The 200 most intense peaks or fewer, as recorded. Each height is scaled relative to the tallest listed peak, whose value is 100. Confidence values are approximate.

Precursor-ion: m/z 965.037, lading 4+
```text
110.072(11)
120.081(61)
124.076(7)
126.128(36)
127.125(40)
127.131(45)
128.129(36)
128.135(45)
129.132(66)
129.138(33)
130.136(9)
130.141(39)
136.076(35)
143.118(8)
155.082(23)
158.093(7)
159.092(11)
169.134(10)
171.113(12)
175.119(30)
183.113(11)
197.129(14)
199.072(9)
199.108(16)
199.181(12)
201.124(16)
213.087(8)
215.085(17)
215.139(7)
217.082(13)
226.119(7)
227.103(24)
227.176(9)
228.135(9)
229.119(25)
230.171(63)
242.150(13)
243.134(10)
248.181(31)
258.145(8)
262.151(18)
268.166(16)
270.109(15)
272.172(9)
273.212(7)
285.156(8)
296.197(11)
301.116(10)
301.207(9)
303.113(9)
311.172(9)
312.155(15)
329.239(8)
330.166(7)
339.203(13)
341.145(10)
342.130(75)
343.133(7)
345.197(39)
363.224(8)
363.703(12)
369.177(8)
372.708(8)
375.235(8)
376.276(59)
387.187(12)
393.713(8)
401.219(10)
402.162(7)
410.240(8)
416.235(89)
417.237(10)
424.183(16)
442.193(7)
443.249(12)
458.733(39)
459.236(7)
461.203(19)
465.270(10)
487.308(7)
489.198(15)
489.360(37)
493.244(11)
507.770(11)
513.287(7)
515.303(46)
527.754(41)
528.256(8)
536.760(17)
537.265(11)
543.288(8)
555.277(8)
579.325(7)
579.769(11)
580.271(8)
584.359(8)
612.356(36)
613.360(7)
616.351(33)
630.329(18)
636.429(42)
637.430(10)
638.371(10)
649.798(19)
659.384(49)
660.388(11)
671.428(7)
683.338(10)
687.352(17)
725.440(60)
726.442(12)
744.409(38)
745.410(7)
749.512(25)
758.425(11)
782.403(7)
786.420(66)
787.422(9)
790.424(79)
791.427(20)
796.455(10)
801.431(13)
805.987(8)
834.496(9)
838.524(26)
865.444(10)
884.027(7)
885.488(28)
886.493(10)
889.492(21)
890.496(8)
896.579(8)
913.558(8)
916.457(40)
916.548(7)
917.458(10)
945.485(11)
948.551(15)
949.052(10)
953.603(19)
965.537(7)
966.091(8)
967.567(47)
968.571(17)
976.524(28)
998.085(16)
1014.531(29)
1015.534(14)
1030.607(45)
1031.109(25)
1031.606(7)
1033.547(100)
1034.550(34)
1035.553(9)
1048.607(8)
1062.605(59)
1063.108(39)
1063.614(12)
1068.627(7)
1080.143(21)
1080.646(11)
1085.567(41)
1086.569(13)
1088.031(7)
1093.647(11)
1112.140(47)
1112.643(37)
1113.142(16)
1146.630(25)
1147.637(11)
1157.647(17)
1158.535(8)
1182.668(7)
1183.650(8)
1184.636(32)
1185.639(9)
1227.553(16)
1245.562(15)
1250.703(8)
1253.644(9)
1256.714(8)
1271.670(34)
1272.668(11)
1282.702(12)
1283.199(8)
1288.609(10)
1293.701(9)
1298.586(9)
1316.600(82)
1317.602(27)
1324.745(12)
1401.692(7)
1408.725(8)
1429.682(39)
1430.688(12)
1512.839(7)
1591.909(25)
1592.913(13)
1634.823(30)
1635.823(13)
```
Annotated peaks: y10 at 1033.55; b2 at 416.24; y7 at 790.42; int(PED) at 342.13; reporter ion at 129.13; tag ion at 230.17; immonium F at 120.08; b5 at 725.44; b15++ at 1062.61; y6 at 659.38; b16++ at 1112.14; b7 at 967.57; reporter ion at 127.13; reporter ion at 128.14; reporter ion at 127.13; reporter ion at 130.14; b15++ iso1 at 1063.11; b16++ iso1 at 1112.64; reporter ion at 128.13; b4 at 612.36; reporter ion at 126.13; y10 iso1 at 1034.55; reporter ion at 129.14; y1 at 175.12; y15 at 1634.82; y9 at 976.52; b6 at 838.52; y11 at 1146.63; y8 at 889.49; y7 iso1 at 791.43; y2 at 262.15; b7 iso1 at 968.57; b16++ iso2 at 1113.14; b14++ at 998.09; b13++ at 948.55; int(PEDF) at 489.20; int(DPV) at 312.16; y15 iso1 at 1635.82; b15++ iso2 at 1063.61; b5 iso1 at 726.44; b19++ at 1282.70; y11 iso1 at 1147.64; y6 iso1 at 660.39; b2 iso1 at 417.24; b13++ iso1 at 949.05; y12 at 1293.70; int(MGN) at 303.11; b11++ at 834.50; y10 iso2 at 1035.55; reporter ion at 130.14; b1 at 301.21; y13 at 1408.73; b19++ iso1 at 1283.20; y8 iso1 at 890.50; y3 at 375.24; a4 at 584.36; int(GNL) at 285.16; int(LGS) at 258.15; b4 iso1 at 613.36; b12++ at 884.03; b3 at 513.29; a1 at 273.21; int(PED) iso1 at 343.13; y1-NH3 at 158.09
Match: (+229.16)-ADPVLLEPVM(+15.99)K(+229.16)VEVEVPEDFLGSVMGNLISR [90%]
Modified residues: a TMT 6/10/11-plex tag on the N-terminus, oxidation on M10 and a TMT 6/10/11-plex tag on K11; Cleavages seen: 24 of 30; Taxon: Synechococcus elongatus; Order not fixed by the main ion series: P8-K11, P17-E18, G26-L28

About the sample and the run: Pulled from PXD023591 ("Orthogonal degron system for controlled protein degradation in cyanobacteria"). The sample was obtained from Synechococcus elongatus PCC 7942 = FACHB-805. Experimental condition: strain: PCC 7942; method: TMT labelling, nanoLC-MS/MS Q Exactive HF-X, HCD DDA; mixed conditions: uninduced, 2 h induced, 4 h induced degron system (3 replicates each). The protease here was trypsin.